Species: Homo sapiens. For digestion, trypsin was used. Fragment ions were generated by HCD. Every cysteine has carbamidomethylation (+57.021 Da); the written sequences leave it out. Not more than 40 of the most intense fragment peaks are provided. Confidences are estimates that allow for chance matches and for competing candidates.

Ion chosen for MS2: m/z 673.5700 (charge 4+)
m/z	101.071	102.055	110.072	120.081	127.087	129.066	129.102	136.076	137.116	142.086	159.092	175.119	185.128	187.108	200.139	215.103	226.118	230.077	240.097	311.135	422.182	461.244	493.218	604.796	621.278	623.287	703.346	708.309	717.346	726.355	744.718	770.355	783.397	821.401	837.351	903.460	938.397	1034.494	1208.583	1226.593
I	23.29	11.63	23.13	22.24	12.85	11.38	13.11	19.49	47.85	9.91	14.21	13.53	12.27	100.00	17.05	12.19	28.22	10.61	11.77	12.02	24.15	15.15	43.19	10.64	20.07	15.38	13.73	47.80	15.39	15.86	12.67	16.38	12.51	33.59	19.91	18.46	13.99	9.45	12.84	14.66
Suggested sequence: EQAAYHLHIYPQLSTTESQASCR at M+1
Probability correct: 85%
Modified residues: only the fixed ones
Explained intensity: 47%
Backbone bonds with an ion: 9 of 22
Order not fixed by the main ion series: E1-Y10, P11-Q12, L13-T15, S21-C22
Annotated peaks: 708.31 (y6); 493.22 (y4); 226.12 (int. PQ); 422.18 (y3); 101.07 (imm. Q); 110.07 (imm. H); 621.28 (y5); 837.35 (y7); 136.08 (imm. Y); 726.36 (b12²⁺); 717.35 (b12-H2O²⁺); 1226.59 (b10); 938.40 (y8); 175.12 (y1); 1208.58 (b10-H2O); 311.14 (b3-H2O); 240.10 (b2-H2O); 102.06 (a1); 604.80 (b10-H2O²⁺)